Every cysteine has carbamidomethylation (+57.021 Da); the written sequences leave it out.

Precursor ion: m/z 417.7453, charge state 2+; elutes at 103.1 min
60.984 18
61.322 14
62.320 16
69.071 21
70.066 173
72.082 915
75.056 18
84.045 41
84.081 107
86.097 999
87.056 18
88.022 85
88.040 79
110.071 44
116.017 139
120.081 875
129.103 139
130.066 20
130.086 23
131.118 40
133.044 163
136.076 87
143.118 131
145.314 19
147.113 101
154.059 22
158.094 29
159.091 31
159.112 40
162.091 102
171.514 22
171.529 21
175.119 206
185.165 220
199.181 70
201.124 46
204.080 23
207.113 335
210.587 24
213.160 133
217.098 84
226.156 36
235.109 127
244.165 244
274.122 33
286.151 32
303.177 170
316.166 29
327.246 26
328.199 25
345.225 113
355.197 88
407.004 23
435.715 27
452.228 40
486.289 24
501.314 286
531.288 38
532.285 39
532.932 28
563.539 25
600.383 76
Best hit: FSVGVGLR
Conf.: 0.85
Next best: none close
Monoisotopic mass: 833.4759 Da; Mass error: +0.1 ppm; Matched intensity: 57%; Bond coverage: 4 of 7; Order not shown by the fragments: F1-S2, G4-V5, G6-L7
Explained peaks:
72.08,immonium V
86.10,immonium L/I
120.08,immonium F
158.09,y1-NH3
175.12,y1
207.11,a2
217.10,b2-H2O
235.11,b2
316.17,b3-H2O
328.20,y3-NH3
345.23,y3
501.31,y5
600.38,y6

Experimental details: The study profiles the whole proteomes of 7 Helicobacter pylori strains by LC-MS/MS. It searches the data against a non-redundant tryptic peptide database built from 52 sequenced H. pylori genomes, so that strains without a sequenced genome can also be analysed. Strains are clustered by proteome profile and compared with genome-based clustering, and phosphorylation sites are identified. Conditions of this sample: organism: Helicobacter pylori. The proteins underwent trypsin digestion.